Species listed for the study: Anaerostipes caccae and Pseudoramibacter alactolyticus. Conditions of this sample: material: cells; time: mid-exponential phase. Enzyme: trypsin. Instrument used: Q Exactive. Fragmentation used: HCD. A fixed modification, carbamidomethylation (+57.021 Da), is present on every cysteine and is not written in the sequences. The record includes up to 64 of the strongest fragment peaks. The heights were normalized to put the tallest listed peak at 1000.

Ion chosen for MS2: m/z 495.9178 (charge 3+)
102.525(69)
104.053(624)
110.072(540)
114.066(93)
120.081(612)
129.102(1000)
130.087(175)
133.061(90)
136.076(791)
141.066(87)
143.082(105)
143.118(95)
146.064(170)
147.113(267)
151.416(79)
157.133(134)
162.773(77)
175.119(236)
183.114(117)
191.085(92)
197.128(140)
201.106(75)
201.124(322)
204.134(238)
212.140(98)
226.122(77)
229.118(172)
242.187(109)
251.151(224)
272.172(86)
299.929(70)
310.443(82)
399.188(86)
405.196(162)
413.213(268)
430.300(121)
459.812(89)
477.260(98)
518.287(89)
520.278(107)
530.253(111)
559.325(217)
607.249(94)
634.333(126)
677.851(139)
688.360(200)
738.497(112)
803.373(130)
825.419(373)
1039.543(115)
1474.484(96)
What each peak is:
175.119  y1+
559.325  y5+
688.360  y6+
825.419  y7+
413.213  y7++
1039.543  y9+
520.278  y9++
634.333  y11++
677.851  y12++
191.085  a2+
104.053  imm M
110.072  imm H
Top hit: MSDITLHEVEGVR
Estimated confidence: 0.99
Mods: none; Elemental formula: C62H104N18O22S; Monoisotopic mass: 1484.7293 Da; Explained intensity: 31%; Stretches of unproven order: D3-I4, T5-L6, V9-V12